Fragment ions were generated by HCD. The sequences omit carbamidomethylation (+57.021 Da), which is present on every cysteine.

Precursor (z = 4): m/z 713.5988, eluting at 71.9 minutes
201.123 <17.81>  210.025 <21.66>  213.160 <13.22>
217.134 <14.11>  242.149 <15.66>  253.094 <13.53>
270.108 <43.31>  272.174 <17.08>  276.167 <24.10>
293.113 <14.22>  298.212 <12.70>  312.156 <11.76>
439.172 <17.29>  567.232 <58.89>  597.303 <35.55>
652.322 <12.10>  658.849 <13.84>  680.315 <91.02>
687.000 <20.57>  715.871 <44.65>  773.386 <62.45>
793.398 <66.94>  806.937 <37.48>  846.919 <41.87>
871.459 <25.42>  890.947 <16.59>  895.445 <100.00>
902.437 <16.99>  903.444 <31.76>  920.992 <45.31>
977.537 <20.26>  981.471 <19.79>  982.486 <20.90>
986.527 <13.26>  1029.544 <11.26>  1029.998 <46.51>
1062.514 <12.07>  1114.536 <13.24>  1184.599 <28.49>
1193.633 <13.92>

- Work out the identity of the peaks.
  242.149,internal QI
253.094,b(2)
270.108,internal PGD
276.167,y(2)
439.172,b(3)
567.232,b(4)
597.303,y(16)^3
652.322,a(5)
658.849,y(12)^2
680.315,b(5)
687.000,y(19)^3
715.871,y(13)^2
773.386,y(14)^2
793.398,b(6)
846.919,y(15)^2
871.459,y(8)-H2O
895.445,y(16)^2
981.471,y(18)^2
986.527,y(9)
1029.998,y(19)^2

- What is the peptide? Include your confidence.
  DHWQILPGDPFDNSSRPSQVVAETR [near certain]

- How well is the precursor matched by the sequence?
  Calculated m/z 713.5994 implies an error of -0.8 ppm.

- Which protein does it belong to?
  Elongation factor 2 (EEF2, P13639), residues 815 to 839.

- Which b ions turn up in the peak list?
  b2, b3, b4, b5 and b6.